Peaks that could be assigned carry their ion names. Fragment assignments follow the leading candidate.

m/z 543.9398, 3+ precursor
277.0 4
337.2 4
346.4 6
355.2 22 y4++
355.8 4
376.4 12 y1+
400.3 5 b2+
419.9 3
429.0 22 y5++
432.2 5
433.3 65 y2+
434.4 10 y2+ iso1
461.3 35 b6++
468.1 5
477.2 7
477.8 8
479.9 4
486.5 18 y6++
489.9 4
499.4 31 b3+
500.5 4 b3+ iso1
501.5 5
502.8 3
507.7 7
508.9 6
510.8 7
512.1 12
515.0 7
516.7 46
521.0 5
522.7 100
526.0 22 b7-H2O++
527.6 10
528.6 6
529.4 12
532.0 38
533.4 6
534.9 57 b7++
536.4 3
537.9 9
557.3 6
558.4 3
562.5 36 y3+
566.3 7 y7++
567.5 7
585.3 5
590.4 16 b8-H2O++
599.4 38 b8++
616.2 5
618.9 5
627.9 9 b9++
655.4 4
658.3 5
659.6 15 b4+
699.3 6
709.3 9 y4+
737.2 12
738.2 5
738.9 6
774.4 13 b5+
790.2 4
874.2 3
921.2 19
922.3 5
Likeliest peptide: [TMT6plex]-VAVC[Carbamidomethyl]DM[Oxidation]M[Oxidation]EGK[TMT6plex]
P(correct): 0.99
Modified residues: a TMT 6/10/11-plex tag on the N-terminus, carbamidomethylation on C4, oxidation on M6, oxidation on M7 and a TMT 6/10/11-plex tag on K10 | Theoretical neutral mass: 1628.7978 Da | Share of listed intensity explained: 50% | Cleavages seen: 8 of 9 | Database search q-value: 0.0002 | Species: Homo sapiens | Measured neutral mass: 1628.798 Da | Order not fixed by the main ion series: V1-A2

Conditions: This sample is of Homo sapiens origin. Sample conditions: run type: fraction series; material: hiPSC-derived pancreatic endocrine cells and adult pancreatic islets (mixed in TMT pool); extract: basic pH reversed-phase peptide fraction. The peptides result from digestion with trypsin. The fragmentation method was CID, and the measurements were made on Orbitrap Fusion. Fragment m/z values are accurate only to about 0.5.